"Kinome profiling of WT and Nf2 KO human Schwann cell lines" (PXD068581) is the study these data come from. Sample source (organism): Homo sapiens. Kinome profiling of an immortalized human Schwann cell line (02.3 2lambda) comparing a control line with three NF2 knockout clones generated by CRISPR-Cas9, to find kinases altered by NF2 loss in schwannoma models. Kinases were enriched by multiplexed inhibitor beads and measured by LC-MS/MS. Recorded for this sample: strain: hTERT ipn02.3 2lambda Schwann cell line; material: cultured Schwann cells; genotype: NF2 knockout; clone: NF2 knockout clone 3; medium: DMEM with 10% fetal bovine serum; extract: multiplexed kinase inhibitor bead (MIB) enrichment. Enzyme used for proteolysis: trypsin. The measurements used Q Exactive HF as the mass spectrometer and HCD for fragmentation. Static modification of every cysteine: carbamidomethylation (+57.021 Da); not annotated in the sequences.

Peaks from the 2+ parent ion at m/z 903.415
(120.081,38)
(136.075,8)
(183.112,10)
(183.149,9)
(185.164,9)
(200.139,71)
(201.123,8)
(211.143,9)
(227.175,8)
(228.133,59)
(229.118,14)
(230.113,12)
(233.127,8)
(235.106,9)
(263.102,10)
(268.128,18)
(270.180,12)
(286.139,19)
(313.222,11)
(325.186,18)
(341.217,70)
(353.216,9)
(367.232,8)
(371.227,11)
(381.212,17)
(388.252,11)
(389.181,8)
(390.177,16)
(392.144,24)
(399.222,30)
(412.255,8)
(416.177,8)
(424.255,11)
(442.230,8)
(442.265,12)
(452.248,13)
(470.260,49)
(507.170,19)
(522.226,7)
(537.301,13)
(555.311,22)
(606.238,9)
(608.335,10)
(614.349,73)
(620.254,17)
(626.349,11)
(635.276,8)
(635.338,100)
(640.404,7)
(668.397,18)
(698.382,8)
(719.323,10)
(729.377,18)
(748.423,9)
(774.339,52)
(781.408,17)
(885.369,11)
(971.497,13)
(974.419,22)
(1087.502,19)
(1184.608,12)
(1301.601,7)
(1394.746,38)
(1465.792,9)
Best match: IDFEDVIAEPEGTHSF
Reliability: fairly high, 90%
Not ruled out: none
PTMs: none
Formula: C81H116N18O29
Matched intensity: 18%
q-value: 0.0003
Organism: Homo sapiens
Observed mass: 1804.815 Da
Order not shown by the fragments: I1-D2, F3-E4, A8-E9, P10-T13, H14-F16
Fragment matches: imm(F) = 120.081; a(2) = 201.123; b(2) = 229.118; y(2)-H2O = 235.106; y(3) = 390.177; b(5) = 620.254; b(6) = 719.323; y(7) = 774.339; y(8)-H2O = 885.369; y(9) = 974.419; y(10) = 1087.502; y(12) = 1301.601